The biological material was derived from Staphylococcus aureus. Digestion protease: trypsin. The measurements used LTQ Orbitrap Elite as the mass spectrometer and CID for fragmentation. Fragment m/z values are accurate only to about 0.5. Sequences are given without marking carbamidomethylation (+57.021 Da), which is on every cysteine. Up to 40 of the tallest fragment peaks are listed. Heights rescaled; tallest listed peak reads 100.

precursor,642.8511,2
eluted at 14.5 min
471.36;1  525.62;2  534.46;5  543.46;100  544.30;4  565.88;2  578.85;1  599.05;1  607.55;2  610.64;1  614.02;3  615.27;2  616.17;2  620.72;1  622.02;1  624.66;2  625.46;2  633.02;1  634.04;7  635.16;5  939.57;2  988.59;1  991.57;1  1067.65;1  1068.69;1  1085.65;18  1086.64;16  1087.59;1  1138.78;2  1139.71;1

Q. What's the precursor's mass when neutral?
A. Taking the proton mass 1.00728 off the m/z and then multiplying by 2 gives 1283.688 Da.

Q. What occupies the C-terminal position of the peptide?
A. K = lysine.

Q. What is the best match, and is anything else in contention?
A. AKPSSAKGTYFK
Conf.: secure, 99%

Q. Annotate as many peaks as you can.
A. {"534.46": "y10-18(2+)", "543.46": "y10(2+)", "607.55": "y11(2+)", "615.27": "y5", "634.04": "parent-18(2+)", "991.57": "b10", "1085.65": "y10", "1086.64": "y10 M+1", "1138.78": "b11", "1139.71": "b11 M+1"}

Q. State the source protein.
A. Large ribosomal subunit protein uL1 (rplA, P66091), residues 199 to 210.

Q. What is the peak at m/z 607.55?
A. m/z 607.55 is identified as y11(2+), representing the last 11 residues (KPSSAKGTYFK), charge 2+.